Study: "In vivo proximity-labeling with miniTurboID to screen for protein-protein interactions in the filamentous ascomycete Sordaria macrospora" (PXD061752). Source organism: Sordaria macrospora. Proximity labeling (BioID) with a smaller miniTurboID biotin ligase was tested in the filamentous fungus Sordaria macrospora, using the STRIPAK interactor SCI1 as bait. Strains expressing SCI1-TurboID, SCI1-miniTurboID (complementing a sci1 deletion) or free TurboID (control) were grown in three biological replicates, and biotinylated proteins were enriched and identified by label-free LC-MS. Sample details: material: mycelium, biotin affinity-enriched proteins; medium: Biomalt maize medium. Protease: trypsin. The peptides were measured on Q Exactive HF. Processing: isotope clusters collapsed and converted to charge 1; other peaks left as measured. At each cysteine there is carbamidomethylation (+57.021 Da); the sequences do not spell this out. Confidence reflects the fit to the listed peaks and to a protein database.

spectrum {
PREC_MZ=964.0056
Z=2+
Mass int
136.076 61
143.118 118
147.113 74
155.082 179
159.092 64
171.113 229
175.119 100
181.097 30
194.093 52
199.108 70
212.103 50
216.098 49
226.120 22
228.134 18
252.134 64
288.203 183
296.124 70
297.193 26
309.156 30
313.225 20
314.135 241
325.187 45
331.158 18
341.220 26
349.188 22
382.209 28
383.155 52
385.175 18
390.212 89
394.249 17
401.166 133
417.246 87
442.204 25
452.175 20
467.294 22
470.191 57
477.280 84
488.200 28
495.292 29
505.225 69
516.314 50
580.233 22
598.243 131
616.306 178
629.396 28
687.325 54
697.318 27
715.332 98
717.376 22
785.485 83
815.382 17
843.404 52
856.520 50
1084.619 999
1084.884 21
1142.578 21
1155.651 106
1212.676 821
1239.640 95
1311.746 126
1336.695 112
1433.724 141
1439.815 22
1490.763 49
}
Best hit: PTDSSQVGAPMAGVLVELR - confident, 99%
Mods: none
Molecular formula: C82H139N23O28S
Mass error: +4.5 ppm
Intensity explained: 67%
Backbone bonds with an ion: 15 of 18
Organism: Sordaria macrospora
Specificity: one end was not made by the enzyme
Explained peaks:
175.119 y1
288.203 y2
417.246 y3
516.314 y4
629.396 y5
785.485 y7
856.520 y8
1084.619 y10
1155.651 y11
1212.676 y12
1311.746 y13
1439.815 y14
199.108 b2
314.135 b3
401.166 b4
488.200 b5
715.332 b7
181.097 b2-H2O
296.124 b3-H2O
383.155 b4-H2O
470.191 b5-H2O
598.243 b6-H2O
697.318 b7-H2O
171.113 a2
216.098 internal SQ
226.120 internal GAP
228.134 internal QV
325.187 internal VGAP
341.220 internal AGVL